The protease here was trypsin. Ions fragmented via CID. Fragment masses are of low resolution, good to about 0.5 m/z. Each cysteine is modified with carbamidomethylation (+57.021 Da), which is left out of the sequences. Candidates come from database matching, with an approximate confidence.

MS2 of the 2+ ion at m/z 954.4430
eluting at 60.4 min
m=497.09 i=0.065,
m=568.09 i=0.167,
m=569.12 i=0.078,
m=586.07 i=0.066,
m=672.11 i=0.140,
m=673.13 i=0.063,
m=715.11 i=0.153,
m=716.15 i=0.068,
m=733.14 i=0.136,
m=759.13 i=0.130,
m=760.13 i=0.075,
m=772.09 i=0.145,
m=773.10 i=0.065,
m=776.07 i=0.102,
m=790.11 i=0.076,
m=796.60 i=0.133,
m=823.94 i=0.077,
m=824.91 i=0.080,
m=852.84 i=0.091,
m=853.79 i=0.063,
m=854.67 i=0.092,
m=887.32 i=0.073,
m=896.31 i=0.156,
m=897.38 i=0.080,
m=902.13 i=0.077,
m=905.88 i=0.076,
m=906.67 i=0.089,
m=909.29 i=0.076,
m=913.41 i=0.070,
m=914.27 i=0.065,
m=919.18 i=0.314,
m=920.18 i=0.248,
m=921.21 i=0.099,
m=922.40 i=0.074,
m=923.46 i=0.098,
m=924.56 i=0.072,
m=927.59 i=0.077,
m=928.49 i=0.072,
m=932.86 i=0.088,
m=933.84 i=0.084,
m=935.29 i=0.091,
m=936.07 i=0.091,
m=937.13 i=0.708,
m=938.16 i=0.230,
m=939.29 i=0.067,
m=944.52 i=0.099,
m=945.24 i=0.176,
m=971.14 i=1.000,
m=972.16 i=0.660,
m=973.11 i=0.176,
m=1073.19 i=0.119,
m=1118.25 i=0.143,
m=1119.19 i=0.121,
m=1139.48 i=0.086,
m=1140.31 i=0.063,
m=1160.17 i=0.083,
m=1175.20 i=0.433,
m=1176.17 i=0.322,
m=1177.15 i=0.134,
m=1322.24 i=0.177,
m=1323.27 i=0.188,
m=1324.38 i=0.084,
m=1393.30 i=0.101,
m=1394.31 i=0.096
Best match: SIDAGAAFGFPDSPEEAAR
Posterior probability: 0.99
Modified residues: none
Elemental formula: C83H122N22O30
Theoretical neutral mass: 1906.8697 Da
Precursor error: +0.9 ppm
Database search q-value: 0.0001
Measured neutral mass: 1906.871 Da
Annotated peaks: 971.14 y9 | 937.13 b10 | 972.16 y9 iso1 | 1175.20 y11 | 1176.17 y11 iso1 | 919.18 b10-H2O | 938.16 b10 iso1 | 1322.24 y12 | 945.24 precursor-H2O++ | 568.09 b7-H2O | 715.11 b8-H2O | 772.09 b9-H2O | 1118.25 y10 | 672.11 y6 | 733.14 b8 | 796.60 y16++ | 759.13 y7 | 1119.19 y10 iso1 | 1393.30 y13 | 1394.31 y13 iso1 | 569.12 b7-H2O iso1 | 909.29 a10 | 790.11 b9 | 760.13 y7 iso1 | 716.15 b8-H2O iso1 | 586.07 b7 | 497.09 b6-H2O | 673.13 y6 iso1